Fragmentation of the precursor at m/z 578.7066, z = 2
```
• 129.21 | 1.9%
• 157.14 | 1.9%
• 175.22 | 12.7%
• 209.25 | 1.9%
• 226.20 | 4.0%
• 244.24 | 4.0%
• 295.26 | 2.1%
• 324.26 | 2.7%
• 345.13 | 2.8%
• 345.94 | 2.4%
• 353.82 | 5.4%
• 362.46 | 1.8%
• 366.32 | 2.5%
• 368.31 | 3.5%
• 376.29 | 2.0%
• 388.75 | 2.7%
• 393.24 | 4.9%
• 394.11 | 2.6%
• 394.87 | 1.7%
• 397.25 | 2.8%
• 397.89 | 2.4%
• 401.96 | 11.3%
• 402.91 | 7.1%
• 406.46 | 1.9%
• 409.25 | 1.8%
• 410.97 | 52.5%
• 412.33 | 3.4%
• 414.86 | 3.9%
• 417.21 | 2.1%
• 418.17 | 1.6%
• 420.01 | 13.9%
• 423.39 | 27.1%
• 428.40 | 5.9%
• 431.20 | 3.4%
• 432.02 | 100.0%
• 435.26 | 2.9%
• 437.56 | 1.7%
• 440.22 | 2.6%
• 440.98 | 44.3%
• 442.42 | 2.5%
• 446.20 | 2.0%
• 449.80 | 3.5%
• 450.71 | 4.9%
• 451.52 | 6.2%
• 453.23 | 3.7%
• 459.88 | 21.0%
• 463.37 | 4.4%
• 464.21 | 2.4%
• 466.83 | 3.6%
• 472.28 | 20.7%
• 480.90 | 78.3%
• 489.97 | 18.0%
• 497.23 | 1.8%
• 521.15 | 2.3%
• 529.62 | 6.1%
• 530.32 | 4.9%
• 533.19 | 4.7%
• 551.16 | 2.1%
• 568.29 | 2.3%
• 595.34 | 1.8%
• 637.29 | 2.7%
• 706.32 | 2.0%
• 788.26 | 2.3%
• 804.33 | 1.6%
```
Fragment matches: no assignments
Peptide call: unidentified
Precursor neutral mass: 1155.399 Da

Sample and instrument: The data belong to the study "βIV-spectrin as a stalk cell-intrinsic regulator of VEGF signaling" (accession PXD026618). Sample origin: Mus musculus. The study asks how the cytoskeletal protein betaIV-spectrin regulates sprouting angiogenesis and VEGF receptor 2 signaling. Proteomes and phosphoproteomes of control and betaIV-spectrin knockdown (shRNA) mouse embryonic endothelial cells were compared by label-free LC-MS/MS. Experimental condition: material: endothelial cells; extract: phosphopeptide enrichment, TiO2. The instrument used was Orbitrap Fusion Lumos. The fragment scans are low resolution (about ±0.5 m/z).